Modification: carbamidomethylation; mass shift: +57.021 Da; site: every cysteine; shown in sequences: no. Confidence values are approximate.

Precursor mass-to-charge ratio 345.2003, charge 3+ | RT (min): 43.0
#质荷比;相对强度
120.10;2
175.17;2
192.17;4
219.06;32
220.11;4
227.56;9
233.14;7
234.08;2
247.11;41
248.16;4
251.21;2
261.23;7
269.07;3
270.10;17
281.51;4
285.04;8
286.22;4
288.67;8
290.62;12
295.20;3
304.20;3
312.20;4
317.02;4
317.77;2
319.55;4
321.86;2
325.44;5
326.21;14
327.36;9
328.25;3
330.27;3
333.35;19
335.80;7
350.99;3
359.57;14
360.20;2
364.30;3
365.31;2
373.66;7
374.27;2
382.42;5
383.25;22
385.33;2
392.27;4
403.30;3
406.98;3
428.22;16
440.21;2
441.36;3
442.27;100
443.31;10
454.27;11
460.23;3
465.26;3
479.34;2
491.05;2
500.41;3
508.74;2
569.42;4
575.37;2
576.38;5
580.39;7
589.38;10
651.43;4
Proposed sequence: NK(+8.01)ITDAIDK(+8.01)
Posterior probability: 0.99
Competing matches: none found
Chemical formula: C31[13C]12H76N8[15N]4O16 | Theoretical neutral mass: 1032.5786 Da | Mass error: +0.4 ppm | Intensity explained: 21% | Cleavages seen: 6 of 8 | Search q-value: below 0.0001 | Protein match: UPF0337 protein SAV1625 (SAV1625, Q99TM4) | Location: 49-57 | Order not shown by the fragments: N1-K2, D8-K9
Ions assigned: 227.56: y4(2+), 251.21: b2, 270.10: y2, 290.62: b5(2+), 326.21: b6(2+), 364.30: b3, 383.25: y3, 454.27: y4, 465.26: b4, 569.42: y5, 580.39: b5, 651.43: b6

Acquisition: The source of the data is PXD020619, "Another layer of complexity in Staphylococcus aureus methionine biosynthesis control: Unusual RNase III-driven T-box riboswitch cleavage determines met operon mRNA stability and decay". Origin (species): Staphylococcus aureus subsp. aureus str. Newman. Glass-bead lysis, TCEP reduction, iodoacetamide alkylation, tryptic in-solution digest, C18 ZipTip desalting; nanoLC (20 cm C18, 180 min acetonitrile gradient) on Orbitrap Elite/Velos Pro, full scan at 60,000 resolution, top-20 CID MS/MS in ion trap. The protein sample was treated with trypsin for digestion. Tandem mass spectra were obtained by CID. The fragment scans are low resolution (about ±0.5 m/z).